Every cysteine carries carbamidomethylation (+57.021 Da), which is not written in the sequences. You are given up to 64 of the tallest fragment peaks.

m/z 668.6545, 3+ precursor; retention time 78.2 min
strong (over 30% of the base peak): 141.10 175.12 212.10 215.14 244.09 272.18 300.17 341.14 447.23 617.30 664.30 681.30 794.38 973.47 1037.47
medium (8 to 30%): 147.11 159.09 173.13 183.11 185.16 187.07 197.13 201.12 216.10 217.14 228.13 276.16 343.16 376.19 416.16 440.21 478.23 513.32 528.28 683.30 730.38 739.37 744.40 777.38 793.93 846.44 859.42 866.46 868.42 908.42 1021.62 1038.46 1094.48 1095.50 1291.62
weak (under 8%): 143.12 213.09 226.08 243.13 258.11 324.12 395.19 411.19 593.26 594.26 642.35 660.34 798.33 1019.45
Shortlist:
1) IWLDPNEVNEISM(ox)ANSR (99%)
Mods: oxidation on M13 | Calculated monoisotopic mass: 2002.9418 Da | Bonds covered: 11 of 16 | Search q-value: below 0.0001 | Protein match: Ribosomal protein L19 (PANT1444_LOCUS13713, A0A7S0HT99) | Protein positions: 23-39 | Species: Phaeocystis antarctica | Neutral mass: 2002.942 Da | Residues whose order the peaks leave open: I1-W2, L3-D4, P5-N6, N9-E10, N15-S16
Fragment ions: y1 = 175.12, y3 = 376.19, y4 = 447.23, y5 = 594.26, y6 = 681.30, y7 = 794.38, y9 = 1037.47, b2 = 300.17, b4 = 528.28, b6 = 739.37, b7 = 868.42, y6-CH4SO = 617.30, y7-CH4SO = 730.38, y8-CH4SO = 859.42, y9-CH4SO = 973.47, y9-H2O = 1019.45, a2 = 272.18, internal PNE = 341.14, internal NEV = 343.16, internal LDPN = 440.21, internal PNEVNE = 683.30, imm W = 159.09

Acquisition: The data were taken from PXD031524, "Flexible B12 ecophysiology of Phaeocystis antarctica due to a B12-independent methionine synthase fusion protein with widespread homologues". The sample derives from Phaeocystis antarctica. Protein digestion was performed with trypsin. Acquisition was done on Q Exactive.